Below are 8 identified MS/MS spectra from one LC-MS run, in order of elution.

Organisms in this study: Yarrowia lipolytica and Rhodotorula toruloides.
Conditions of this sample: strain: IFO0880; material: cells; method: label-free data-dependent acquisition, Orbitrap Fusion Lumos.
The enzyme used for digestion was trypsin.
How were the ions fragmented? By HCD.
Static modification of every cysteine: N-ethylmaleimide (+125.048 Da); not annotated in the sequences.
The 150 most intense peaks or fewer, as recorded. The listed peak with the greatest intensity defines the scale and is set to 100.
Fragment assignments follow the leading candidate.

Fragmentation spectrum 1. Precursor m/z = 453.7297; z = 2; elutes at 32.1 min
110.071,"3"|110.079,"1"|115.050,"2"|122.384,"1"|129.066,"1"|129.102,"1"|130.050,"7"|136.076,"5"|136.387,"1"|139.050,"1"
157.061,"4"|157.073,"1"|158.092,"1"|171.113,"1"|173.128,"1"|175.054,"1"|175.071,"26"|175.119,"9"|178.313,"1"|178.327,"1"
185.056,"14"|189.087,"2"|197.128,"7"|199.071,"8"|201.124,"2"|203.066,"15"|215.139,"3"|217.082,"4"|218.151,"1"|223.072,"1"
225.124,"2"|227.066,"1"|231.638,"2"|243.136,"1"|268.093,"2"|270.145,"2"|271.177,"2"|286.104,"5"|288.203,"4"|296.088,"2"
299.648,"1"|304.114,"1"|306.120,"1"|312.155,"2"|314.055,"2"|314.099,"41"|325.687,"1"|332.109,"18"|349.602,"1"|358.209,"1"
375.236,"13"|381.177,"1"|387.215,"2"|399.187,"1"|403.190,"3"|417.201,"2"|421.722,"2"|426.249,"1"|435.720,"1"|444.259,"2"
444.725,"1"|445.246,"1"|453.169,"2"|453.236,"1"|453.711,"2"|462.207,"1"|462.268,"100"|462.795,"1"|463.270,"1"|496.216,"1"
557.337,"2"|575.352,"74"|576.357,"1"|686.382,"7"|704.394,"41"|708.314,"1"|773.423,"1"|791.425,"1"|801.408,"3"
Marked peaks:
175.119 y1
288.203 y2
375.236 y3
462.268 y4
231.638 y4++
575.352 y5
704.394 y6
791.425 y7
203.066 b2
332.109 b3
158.092 y1-NH3
271.177 y2-NH3
358.209 y3-NH3
444.259 y4-H2O
557.337 y5-H2O
686.382 y6-H2O
773.423 y7-H2O
387.215 y7-H2O++
185.056 b2-H2O
314.099 b3-H2O
175.071 a2
304.114 a3
444.725 precursor-H2O++
173.128 int(IS-CO)
189.087 int(SE-CO)
199.071 int(SE-H2O)
201.124 int(IS)
215.139 int(EI-CO)
217.082 int(SE)
225.124 int(EI-H2O)
243.136 int(EI)
417.201 int(SEIS)
463.270 y4 isotope
576.357 y5 isotope
Best match: DSEISSLR 0.99
Precursor mass error: -0.6 ppm | Residues the ladder does not order: none

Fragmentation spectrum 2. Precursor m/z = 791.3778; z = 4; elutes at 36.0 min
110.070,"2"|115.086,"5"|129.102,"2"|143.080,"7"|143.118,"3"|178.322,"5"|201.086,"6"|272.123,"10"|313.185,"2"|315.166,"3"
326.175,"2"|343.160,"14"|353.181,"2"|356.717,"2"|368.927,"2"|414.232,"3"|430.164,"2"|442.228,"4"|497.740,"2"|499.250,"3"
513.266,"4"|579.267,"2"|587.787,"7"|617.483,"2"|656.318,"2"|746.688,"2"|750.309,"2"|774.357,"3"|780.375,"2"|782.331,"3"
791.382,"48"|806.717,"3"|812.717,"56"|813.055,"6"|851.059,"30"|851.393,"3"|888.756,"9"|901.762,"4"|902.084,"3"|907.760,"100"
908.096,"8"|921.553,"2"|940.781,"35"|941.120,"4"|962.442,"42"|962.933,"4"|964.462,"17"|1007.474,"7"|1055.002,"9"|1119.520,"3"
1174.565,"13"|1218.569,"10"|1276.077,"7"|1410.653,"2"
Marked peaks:
1174.565 y13
587.787 y13++
656.318 y14++
962.442 y21++
1055.002 y23++
1119.520 y24++
746.688 y24+++
1218.569 y26++
812.717 y26+++
1276.077 y27++
851.059 y27+++
888.756 y28+++
907.760 y29+++
940.781 y30+++
964.462 y31+++
1007.474 y32+++
143.080 b2
272.123 b3
343.160 b4
442.228 b5
499.250 b6
129.102 y1-H2O
115.086 a2
315.166 a4
414.232 a5
791.382 precursor++++
201.086 int(AE)
513.266 int(PTEGK)
110.070 immonium H
813.055 y26+++ isotope
851.393 y27+++ isotope
908.096 y29+++ isotope
941.120 y30+++ isotope
Best match: AAEAVGIDPTEGKPGSGEGQHPNAGSGGESTGLK 0.90
Precursor mass error: -1.3 ppm | Residues the ladder does not order: P9-T10, G12-K13, P14-Q20, P22-K34

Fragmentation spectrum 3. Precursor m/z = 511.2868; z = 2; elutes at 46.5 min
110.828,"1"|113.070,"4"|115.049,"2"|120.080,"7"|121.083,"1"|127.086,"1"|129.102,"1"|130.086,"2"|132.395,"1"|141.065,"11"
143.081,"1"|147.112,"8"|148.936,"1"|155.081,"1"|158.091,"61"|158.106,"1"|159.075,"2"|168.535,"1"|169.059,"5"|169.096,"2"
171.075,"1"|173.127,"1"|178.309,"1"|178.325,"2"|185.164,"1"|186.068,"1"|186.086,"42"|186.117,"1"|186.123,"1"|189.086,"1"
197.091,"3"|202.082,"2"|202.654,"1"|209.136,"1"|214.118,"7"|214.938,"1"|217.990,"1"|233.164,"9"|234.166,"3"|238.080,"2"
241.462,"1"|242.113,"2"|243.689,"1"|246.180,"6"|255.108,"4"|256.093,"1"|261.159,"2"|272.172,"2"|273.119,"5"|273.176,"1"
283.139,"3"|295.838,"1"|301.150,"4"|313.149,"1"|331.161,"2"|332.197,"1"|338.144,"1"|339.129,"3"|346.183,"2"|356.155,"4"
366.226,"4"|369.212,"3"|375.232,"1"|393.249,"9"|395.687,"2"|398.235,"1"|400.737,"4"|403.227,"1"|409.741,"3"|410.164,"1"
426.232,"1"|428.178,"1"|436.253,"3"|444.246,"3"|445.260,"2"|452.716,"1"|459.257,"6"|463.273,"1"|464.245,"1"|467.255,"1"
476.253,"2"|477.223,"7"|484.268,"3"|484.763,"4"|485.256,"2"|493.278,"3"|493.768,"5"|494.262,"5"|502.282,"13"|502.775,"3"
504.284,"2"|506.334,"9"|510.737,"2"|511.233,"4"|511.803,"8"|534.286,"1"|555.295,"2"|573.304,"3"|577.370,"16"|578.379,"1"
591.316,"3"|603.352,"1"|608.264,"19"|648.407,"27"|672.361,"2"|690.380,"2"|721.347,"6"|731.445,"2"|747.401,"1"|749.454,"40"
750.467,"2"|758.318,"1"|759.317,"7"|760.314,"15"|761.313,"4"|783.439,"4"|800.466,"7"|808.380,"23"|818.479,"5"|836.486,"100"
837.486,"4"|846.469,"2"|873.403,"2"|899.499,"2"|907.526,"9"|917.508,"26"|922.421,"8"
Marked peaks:
147.112 y1
246.180 y2
393.249 y3
506.334 y4
577.370 y5
648.407 y6
749.454 y7
375.232 y7++
836.486 y8
907.526 y9
186.086 b2
273.119 b3
129.102 y1-H2O
130.086 y1-NH3
731.445 y7-H2O
366.226 y7-H2O++
818.479 y8-H2O
409.741 y8-H2O++
445.260 y9-H2O++
169.059 b2-NH3
255.108 b3-H2O
256.093 b3-NH3
356.155 b4-H2O
428.178 b5-NH3
158.091 a2
502.282 precursor-H2O++
502.775 precursor-NH3++
141.065 int(AS-H2O)
143.081 int(AA)
159.075 int(AS)
171.075 int(ST-H2O)
189.086 int(ST)
233.164 int(LF-CO)
261.159 int(LF)
331.161 int(ASTA)
332.197 int(ALF)
120.080 immonium F
121.083 immonium F isotope
234.166 int(LF-CO) isotope
837.486 y8 isotope
Best match: NASTAALFVK 0.99
Precursor mass error: -1.3 ppm | Residues the ladder does not order: none

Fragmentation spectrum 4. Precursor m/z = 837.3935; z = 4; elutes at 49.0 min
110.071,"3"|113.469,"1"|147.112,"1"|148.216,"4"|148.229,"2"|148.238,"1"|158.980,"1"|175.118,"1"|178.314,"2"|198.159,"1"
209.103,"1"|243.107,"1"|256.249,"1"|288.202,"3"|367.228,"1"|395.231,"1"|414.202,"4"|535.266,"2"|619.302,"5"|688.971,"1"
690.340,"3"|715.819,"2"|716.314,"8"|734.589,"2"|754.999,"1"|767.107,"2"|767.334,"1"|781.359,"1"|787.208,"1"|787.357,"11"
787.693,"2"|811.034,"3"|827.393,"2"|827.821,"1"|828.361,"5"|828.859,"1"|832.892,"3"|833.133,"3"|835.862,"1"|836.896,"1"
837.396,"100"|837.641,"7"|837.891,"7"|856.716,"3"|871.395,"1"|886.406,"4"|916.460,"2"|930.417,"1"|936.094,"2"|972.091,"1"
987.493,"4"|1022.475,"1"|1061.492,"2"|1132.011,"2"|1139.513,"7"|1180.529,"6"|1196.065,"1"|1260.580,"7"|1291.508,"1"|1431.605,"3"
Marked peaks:
147.112 y1
619.302 y7
690.340 y8
827.393 y9
414.202 y9++
535.266 y11++
688.971 y19+++
1132.011 y21++
754.999 y21+++
1180.529 y22++
787.357 y22+++
811.034 y23+++
856.716 y24+++
1022.475 y28+++
767.107 y28++++
395.231 b4
916.460 b8
987.493 b9
1139.513 b20++
1196.065 b21++
1260.580 b22++
886.406 b23+++
832.892 precursor-H2O++++
833.133 precursor-NH3++++
837.396 precursor++++
209.103 int(HA)
110.071 immonium H
787.693 y22+++ isotope
837.641 precursor++++ isotope
837.891 precursor++++ 2nd isotope
Best match: (-17.03)-QAVLQQQHAPPTSYRDEETDLEHAGEAGGTK 0.90
Precursor mass error: -1.5 ppm | Residues the ladder does not order: Q1-V3, P11-T12, S13-D20, G25-T30

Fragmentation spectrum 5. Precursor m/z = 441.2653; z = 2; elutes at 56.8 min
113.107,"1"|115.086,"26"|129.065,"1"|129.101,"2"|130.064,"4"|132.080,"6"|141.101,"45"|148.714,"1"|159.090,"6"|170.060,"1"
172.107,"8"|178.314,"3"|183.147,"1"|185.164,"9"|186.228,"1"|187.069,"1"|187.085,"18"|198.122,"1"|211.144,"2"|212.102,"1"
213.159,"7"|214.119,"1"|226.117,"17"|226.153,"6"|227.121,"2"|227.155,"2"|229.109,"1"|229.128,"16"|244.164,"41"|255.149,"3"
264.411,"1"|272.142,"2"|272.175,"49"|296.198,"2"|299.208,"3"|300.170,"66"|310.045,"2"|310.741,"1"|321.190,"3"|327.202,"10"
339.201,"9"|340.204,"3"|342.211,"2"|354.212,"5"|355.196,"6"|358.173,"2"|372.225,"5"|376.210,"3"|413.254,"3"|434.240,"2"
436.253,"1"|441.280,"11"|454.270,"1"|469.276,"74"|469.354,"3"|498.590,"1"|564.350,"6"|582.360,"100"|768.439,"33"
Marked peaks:
244.164 y2
372.225 y3
469.276 y4
582.360 y5
768.439 y6
300.170 b2
413.254 b3
129.101 y1-H2O
226.153 y2-H2O
354.212 y3-H2O
355.196 y3-NH3
376.210 y6-NH3++
272.175 a2
183.147 int(LP-CO)
198.122 int(PQ-CO)
211.144 int(LP)
226.117 int(PQ)
339.201 int(LPQ)
436.253 int(LPQP)
159.090 immonium W
227.121 int(PQ) isotope
227.155 y2-H2O isotope
340.204 int(LPQ) isotope
Best match: LWLPQPK 0.99
Precursor mass error: -1.2 ppm | Residues the ladder does not order: P6-K7

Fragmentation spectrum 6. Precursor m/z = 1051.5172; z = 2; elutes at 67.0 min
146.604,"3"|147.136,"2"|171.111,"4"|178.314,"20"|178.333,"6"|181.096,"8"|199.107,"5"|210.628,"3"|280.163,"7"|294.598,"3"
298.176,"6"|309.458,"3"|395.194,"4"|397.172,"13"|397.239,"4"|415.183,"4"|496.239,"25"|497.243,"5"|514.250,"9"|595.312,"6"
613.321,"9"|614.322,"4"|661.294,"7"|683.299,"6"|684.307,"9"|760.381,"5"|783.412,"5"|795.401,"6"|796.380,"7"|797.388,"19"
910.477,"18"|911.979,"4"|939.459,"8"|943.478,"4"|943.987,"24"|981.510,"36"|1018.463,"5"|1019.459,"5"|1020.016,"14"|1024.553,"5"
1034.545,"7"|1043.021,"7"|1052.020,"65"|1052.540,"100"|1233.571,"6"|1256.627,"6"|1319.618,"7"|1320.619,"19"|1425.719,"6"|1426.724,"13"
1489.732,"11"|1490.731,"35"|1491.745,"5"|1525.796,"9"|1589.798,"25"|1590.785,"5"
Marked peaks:
395.194 y3
661.294 y5
760.381 y6
1018.463 y8
1319.618 y11
1489.732 y13
943.478 y17++
415.183 b4
514.250 b5
613.321 b6
783.412 b8
1425.719 y13-CH4SO
397.172 b4-H2O
496.239 b5-H2O
595.312 b6-H2O
1043.021 precursor-NH3++
298.176 int(PTV)
497.243 b5-H2O isotope
614.322 b6 isotope
1019.459 y8 isotope
Best match: DTPTVVGLSTLEEVHETM(+15.99)K 0.99
Precursor mass error: -2.4 ppm | From protein: Aldo/keto reductase family-domain containing protein (FGENESH: predicted gene_9.390, A0A0K3CJT2) | Taxon: Rhodotorula toruloides | Residues the ladder does not order: D1-T2, P3-T4, G7-L8, S9-L11, H15-E16, T17-K19

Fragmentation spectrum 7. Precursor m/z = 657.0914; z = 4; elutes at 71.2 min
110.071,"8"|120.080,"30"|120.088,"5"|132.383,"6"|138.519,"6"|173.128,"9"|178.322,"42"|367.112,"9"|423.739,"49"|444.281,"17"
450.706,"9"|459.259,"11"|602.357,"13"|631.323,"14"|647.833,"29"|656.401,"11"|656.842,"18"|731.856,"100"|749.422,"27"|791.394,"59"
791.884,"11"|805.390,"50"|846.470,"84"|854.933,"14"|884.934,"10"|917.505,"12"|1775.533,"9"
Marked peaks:
444.281 y4
602.357 y6
749.422 y7
846.470 y8
423.739 y8++
917.505 y9
459.259 y9++
631.323 b12++
731.856 b15++
805.390 b16++
854.933 b17++
110.071 immonium H
120.080 immonium F
Best match: TGHYVPIHVDAASGGFVAPFASPSLK 0.90
Precursor mass error: -0.8 ppm | Residues the ladder does not order: T1-A12, S13-G15, A21-S22, P23-K26

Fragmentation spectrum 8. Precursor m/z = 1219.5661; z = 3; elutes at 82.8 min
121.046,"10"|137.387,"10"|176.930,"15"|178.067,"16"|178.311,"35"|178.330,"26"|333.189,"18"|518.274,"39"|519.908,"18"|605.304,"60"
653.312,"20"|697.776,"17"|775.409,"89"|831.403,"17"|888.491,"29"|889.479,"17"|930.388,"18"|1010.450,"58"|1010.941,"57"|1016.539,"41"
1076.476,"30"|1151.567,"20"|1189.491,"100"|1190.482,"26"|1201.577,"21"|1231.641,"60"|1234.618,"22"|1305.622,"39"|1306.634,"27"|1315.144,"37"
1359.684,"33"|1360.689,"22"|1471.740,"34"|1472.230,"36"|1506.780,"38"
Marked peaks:
333.189 y2
518.274 y4
605.304 y5
775.409 y7
888.491 y8
1016.539 y9
1231.641 y11
1359.684 y12
1506.780 y13
1234.618 y22++
930.388 b9
1189.491 b11
1010.450 b19++
1360.689 y12 isotope
Best match: ASDSGVFEHQMPGGQYTNLMFQSQQLGLSGQWK 0.90
Precursor mass error: -1.6 ppm | Residues the ladder does not order: A1-H9, Q10-M11, P12-L19, S23-Q24, G27-L28, G30-Q31, W32-K33